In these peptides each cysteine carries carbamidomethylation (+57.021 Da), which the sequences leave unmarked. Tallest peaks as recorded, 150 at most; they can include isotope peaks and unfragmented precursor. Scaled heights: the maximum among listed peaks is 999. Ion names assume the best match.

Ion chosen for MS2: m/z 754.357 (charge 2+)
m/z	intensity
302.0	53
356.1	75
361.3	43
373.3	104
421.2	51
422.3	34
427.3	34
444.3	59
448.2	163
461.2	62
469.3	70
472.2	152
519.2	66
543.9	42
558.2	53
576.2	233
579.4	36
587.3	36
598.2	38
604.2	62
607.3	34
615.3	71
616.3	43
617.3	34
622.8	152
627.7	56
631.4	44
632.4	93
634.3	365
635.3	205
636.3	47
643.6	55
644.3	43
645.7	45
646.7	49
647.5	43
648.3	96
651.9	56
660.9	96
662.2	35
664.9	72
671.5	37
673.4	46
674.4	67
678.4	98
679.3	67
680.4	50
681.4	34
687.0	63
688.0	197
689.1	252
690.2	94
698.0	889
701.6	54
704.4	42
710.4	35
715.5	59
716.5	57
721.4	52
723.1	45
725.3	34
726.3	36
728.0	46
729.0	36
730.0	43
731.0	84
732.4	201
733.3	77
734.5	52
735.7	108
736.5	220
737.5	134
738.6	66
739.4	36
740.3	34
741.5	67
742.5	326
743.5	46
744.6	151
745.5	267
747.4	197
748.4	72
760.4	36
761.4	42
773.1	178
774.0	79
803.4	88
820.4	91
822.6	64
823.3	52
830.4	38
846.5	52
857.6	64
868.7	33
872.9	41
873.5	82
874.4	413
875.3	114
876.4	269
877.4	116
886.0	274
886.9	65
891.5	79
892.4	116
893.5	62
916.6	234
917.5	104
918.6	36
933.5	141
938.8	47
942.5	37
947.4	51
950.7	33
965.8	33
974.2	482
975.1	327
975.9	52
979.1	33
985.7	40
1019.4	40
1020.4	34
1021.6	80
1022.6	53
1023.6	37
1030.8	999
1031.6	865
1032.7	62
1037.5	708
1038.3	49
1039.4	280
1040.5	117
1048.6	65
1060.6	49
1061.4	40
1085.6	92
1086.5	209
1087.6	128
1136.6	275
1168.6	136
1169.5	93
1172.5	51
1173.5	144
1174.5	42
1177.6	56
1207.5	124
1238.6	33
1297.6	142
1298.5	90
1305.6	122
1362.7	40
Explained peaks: 361.3 (y3), 448.2 (y4), 634.3 (y5), 747.4 (y6), 876.4 (y7), 1039.4 (y8), 1168.6 (y9), 1297.6 (y10), 698.0 (y11^2), 469.3 (b4), 632.4 (b5), 761.4 (b6), 874.4 (b7), 1060.6 (b8), 1305.6 (a11), 745.5 (prec-H2O^2), 748.4 (y6 iso1), 875.3 (b7 iso1), 877.4 (y7 iso1), 1040.5 (y8 iso1), 1061.4 (b8 iso1), 1169.5 (y9 iso1), 1298.5 (y10 iso1)
What it could be: {"LPEEYEIWSGER": 0.99}
Modified residues: none | Elemental formula: C68H98N16O23 | Share of listed intensity explained: 24% | Bonds covered: 9 of 11 | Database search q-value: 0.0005 | From protein: Xaa-Pro dipeptidase (KP509_33G031100, A0A8T2QQ57) | Location: 91-102 | Taxon: Ceratopteris richardii | Neutral mass: 1506.699 Da

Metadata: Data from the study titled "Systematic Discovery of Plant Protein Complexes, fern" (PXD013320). The origin of the sample is Ceratopteris richardii. Sample conditions: run type: fraction series; material: frond extract; extract: native extract, size exclusion chromatography. Proteolysis: trypsin. Analysis was carried out on Orbitrap Fusion. MS2 resolution: low (0.5 m/z tolerance).